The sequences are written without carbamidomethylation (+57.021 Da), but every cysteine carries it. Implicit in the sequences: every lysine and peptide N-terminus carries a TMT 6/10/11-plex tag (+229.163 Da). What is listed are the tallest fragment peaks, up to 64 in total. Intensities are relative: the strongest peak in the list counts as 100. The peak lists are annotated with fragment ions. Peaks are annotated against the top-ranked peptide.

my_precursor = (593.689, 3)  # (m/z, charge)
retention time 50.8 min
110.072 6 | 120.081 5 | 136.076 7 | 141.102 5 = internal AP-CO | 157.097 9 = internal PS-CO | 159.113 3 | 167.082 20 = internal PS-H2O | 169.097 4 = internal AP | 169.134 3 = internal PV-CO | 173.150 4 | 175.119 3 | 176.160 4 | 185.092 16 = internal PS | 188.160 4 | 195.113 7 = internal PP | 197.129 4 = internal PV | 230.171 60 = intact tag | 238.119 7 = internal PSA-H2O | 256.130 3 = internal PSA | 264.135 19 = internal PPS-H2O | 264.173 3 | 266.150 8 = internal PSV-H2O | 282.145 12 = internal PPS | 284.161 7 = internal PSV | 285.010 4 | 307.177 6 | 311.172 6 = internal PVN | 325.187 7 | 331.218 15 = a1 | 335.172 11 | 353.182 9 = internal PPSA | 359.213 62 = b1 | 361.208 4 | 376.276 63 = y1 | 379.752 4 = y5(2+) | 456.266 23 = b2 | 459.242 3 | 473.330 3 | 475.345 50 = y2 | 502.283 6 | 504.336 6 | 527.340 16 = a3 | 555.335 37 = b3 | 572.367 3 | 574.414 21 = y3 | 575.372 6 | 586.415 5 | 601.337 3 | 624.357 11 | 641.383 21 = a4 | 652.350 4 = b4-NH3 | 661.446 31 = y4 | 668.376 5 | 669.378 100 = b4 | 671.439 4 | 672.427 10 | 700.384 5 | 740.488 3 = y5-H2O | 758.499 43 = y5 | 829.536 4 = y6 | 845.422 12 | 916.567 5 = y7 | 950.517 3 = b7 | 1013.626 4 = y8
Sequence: EPVNPPSAPSVVK
Match probability: 99%
Alternative assignments: none
Elemental formula: C75[13C]8H137N17[15N]2O23 | Calculated mass: 1778.0344 Da | Backbone bonds with an ion: 12 of 12 | Measured neutral mass: 1778.045 Da | Residues whose order the peaks leave open: none

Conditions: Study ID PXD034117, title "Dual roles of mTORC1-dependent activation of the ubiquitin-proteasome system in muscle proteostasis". Sample origin: Mus musculus. The proteins underwent trypsin digestion. Instrument for these spectra: Q Exactive HF.